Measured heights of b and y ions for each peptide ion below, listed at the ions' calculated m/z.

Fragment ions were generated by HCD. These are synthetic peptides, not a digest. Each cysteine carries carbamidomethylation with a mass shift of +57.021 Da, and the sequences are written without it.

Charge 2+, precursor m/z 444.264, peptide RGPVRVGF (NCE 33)
166.086	74	y1+
214.130	13	b2+
223.108	60	y2+
283.680	44	b5++
322.176	8	y3+
361.725	16	b7++
410.251	39	b4+
478.277	6	y4+
577.346	9	y5+
674.398	49	y6+
731.420	100	y7+

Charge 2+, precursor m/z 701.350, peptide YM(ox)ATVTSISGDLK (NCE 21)
260.197	6	y2+
311.106	59	b2+
382.143	24	b3+
483.191	18	b4+
519.277	18	y5+
582.259	12	b5+
619.818	12	y12++
719.393	18	y7+
820.441	53	y8+
919.509	29	y9+
1020.557	35	y10+
1091.594	100	y11+

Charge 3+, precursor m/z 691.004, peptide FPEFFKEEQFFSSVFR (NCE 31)
175.119	9	y1+
245.128	19	b2+
322.187	8	y2+
371.698	3	y6++
374.171	22	b3+
421.256	7	y3+
463.226	2	b7++
508.288	30	y4+
521.239	13	b4+
527.748	4	b8++
591.777	12	b9++
595.320	100	y5+
665.311	8	b10++
668.308	8	b5+
702.351	15	y11++
738.845	1	b11++
742.388	76	y6+
775.886	20	y12++
796.403	3	b6+
849.420	37	y13++
889.457	42	y7+
913.941	40	y14++
925.445	3	b7+
962.467	23	y15++
1017.515	11	y8+
1054.488	3	b8+
1146.558	10	y9+
1182.547	9	b9+
1275.600	13	y10+
1329.615	4	b10+
1403.695	3	y11+

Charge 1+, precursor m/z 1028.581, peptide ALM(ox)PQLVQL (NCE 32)
185.128	13	b2+
260.160	13	y2+
332.164	65	b3+
359.229	4	y3+
429.217	4	b4+
472.313	6	y4+
557.275	52	b5+
600.372	2	y5+
670.359	60	b6+
697.424	100	y6+
769.428	40	b7+
844.460	6	y7+
897.486	8	b8+

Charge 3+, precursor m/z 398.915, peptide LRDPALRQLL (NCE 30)
132.102	29	y1+
193.113	4	b3++
241.640	3	b4++
245.186	16	y2+
270.192	7	b2+
385.219	42	b3+
411.751	44	b7++
475.780	100	b8++
482.272	13	b4+
529.346	17	y4+
532.322	37	b9++
541.327	4	y9++
553.309	15	b5+
642.430	27	y5+
666.393	3	b6+
713.467	3	y6+
822.494	2	b7+

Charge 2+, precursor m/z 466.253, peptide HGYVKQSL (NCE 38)
110.071	100	Imm-H
132.102	14	y1+
195.088	44	b2+
219.134	13	y2+
293.161	2	b5++
347.193	2	y3+
357.190	8	b6++
358.151	55	b3+
400.706	4	b7++
457.219	36	b4+
475.287	4	y4+
585.314	6	b5+

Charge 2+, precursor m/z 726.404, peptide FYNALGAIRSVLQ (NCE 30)
147.076	25	y1+
260.160	19	y2+
311.139	22	b2+
425.182	35	b3+
496.219	23	b4+
547.293	1	b10++
602.362	13	y5+
609.303	4	b5+
715.446	16	y6+
737.362	1	b7+
786.483	14	y7+
843.505	100	y8+
956.589	39	y9+
1006.547	2	b9+
1027.626	16	y10+
1093.579	2	b10+
1141.669	21	y11+
1192.647	10	b11+
1304.732	1	y12+
1305.731	7	b12+

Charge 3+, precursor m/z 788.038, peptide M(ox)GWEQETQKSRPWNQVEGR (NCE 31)
175.119	9	y1+
205.064	15	b2+
232.140	17	y2+
391.143	31	b3+
520.186	9	b4+
571.297	4	y9++
614.813	21	y10++
678.860	14	y11++
702.353	4	y6+
742.889	15	y12++
793.413	48	y13++
857.935	45	y14++
921.964	61	y15++
985.485	12	y8+
986.485	100	y16++
1079.525	21	y17++
1108.036	18	y18++

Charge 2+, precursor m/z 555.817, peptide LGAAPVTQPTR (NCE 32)
171.113	15	b2+
175.119	1	y1+
242.150	45	b3+
313.187	10	b4+
373.219	8	y3+
399.727	36	y7++
435.246	7	y8++
501.278	4	y4+
602.326	17	y5+
701.394	8	y6+
798.447	100	y7+
869.484	7	y8+
940.521	3	y9+
997.543	8	y10+

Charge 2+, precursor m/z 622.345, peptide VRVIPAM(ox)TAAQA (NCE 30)
218.114	53	y2+
289.151	20	y3+
355.245	18	b3+
392.231	42	b7++
442.755	67	b8++
468.329	89	b4+
478.273	51	b9++
513.792	42	b10++
577.821	7	b11++
636.419	23	b6+
776.361	14	y8+
783.455	32	b7+
884.502	25	b8+
955.539	74	b9+
1026.576	100	b10+

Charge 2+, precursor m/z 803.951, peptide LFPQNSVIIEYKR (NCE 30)
175.119	15	y1+
261.160	9	b2+
466.277	9	y3+
595.320	10	y4+
625.349	7	y10++
673.875	100	y11++
708.404	23	y5+
747.409	10	y12++
821.488	37	y6+
920.556	13	y7+
1007.588	24	y8+
1121.631	45	y9+
1249.690	7	y10+
1346.743	30	y11+

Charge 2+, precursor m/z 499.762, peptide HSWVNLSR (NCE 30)
175.119	14	y1+
225.098	52	b2+
262.151	2	y2+
375.235	1	y3+
411.178	5	b3+
489.278	14	y4+
510.246	3	b4+
588.346	26	y5+
624.289	2	b5+
737.373	4	b6+
774.426	77	y6+
861.458	100	y7+